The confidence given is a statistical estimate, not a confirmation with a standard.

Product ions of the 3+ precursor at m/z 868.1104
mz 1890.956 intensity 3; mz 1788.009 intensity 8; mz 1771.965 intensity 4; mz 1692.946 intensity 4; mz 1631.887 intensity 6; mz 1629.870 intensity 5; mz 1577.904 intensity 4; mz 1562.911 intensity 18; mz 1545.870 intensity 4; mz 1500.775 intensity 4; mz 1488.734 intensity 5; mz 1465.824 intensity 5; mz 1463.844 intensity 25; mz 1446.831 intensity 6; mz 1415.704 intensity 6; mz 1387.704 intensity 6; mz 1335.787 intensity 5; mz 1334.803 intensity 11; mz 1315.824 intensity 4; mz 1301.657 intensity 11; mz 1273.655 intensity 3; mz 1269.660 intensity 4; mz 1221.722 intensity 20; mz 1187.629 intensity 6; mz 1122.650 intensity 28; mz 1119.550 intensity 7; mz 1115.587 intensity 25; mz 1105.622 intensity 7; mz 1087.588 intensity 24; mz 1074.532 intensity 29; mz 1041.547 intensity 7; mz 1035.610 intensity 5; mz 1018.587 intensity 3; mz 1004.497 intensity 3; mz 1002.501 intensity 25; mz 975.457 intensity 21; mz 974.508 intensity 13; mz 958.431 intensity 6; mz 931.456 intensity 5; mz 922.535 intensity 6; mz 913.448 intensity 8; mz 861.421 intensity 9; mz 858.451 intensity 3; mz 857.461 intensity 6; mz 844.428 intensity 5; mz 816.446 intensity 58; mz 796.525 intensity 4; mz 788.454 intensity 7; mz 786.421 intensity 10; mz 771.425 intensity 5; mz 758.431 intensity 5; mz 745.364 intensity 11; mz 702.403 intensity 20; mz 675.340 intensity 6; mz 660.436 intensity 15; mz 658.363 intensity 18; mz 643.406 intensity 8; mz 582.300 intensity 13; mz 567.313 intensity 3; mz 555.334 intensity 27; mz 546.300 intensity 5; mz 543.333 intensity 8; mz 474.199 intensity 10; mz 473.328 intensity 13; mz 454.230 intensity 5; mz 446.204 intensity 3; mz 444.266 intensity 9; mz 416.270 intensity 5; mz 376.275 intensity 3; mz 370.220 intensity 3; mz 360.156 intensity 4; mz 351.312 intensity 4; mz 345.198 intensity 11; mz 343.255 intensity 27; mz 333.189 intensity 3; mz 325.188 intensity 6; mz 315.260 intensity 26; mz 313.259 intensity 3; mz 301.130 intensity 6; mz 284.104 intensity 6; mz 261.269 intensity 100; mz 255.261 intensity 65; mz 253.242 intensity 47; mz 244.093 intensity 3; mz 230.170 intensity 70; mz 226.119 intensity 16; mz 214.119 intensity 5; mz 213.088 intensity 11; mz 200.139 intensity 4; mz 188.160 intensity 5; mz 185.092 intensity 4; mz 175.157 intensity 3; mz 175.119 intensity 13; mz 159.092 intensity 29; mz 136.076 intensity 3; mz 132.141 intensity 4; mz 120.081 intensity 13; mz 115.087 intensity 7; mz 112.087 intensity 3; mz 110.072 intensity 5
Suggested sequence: NVRPDYVSAIWNIVNWENVASR (0.99)
Mods: none | Molecular formula: C117H176N34O34 | Calculated monoisotopic mass: 2601.3088 Da | Error: +0.2 ppm | Share of listed intensity explained: 24% | Bonds covered: 17 of 21 | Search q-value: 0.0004 | Observed mass: 2601.309 Da
Fragment ions: 175.119 -> y(1), 333.189 -> y(3), 546.300 -> y(5), 675.340 -> y(6), 861.421 -> y(7), 975.457 -> y(8), 1074.532 -> y(9), 1187.629 -> y(10), 214.119 -> b(2), 370.220 -> b(3), 582.300 -> b(5), 745.364 -> b(6), 844.428 -> b(7), 931.456 -> b(8), 1002.501 -> b(9), 1115.587 -> b(10), 1301.657 -> b(11), 1415.704 -> b(12), 958.431 -> y(8)-NH3, 913.448 -> b(8)-H2O, 974.508 -> a(9), 1087.588 -> a(10), 1387.704 -> a(12), 112.087 -> immonium R-NH3, 136.076 -> immonium Y, 159.092 -> immonium W

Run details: The sample was taken from Mytilus galloprovincialis. Sample details: run type: fraction series; material: gills; mixed conditions: control, solvent control (acetone) and TDCPP 10 µg/L at 7 and 28 days; extract: high pH reversed-phase peptide fraction; fraction: fraction 7. Digestion was done with trypsin. Spectra from LTQ Orbitrap Elite.